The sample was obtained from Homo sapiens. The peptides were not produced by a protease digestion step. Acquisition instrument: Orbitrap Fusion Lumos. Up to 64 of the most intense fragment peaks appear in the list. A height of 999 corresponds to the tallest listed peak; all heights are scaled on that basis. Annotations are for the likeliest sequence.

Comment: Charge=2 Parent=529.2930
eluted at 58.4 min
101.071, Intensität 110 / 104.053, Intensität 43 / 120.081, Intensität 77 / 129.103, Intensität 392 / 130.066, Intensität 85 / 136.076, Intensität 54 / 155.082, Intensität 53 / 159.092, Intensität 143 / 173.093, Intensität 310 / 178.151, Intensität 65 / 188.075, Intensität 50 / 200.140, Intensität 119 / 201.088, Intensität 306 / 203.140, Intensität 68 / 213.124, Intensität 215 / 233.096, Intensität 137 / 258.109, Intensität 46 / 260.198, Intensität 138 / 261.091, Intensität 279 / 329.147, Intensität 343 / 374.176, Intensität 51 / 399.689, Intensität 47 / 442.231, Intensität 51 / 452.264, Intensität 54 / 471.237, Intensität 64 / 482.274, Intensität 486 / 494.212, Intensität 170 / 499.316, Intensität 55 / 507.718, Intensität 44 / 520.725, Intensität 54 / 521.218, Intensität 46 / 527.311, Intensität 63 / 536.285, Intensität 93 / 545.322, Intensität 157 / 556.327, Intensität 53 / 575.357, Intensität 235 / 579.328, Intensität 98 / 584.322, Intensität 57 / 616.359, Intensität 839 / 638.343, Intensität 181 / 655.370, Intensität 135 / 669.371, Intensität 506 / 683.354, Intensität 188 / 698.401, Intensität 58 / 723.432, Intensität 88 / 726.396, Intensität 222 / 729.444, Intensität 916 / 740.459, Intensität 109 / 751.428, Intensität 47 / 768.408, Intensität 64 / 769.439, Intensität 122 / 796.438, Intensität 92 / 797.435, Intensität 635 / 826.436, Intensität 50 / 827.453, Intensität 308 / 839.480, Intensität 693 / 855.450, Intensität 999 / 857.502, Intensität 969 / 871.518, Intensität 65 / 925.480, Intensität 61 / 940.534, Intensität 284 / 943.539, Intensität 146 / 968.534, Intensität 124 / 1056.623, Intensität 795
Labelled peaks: 203.140 = y2; 545.322 = y4; 616.359 = y5; 729.444 = y6; 857.502 = y7; 201.088 = b2; 329.147 = b3; 442.231 = b4; 669.371 = b6; 855.450 = b7; 968.534 = b8; 527.311 = y4-H2O; 173.093 = a2; 827.453 = a7; 940.534 = a8; 258.109 = int(EQ); 101.071 = immonium Q; 159.092 = immonium W
Proposed peptide: AEQIARWIA (99%)
Mods: none | Molecular formula: C48H76N14O13 | Explained intensity: 48% | Cleavages seen: 7 of 8 | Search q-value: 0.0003 | Protein match: Dolichyl-diphosphooligosaccharide--protein glycosyltransferase subunit MAGT1 (MAGT1, Q9H0U3) | Residues whose order the peaks leave open: A1-E2
Likely interfering peptide: RLPDPFAKI (2+, m/z 528.81): 260.198 = y2; 482.274 = b4; 575.357 = y5; 579.328 = b5; 726.396 = b6; 797.435 = b7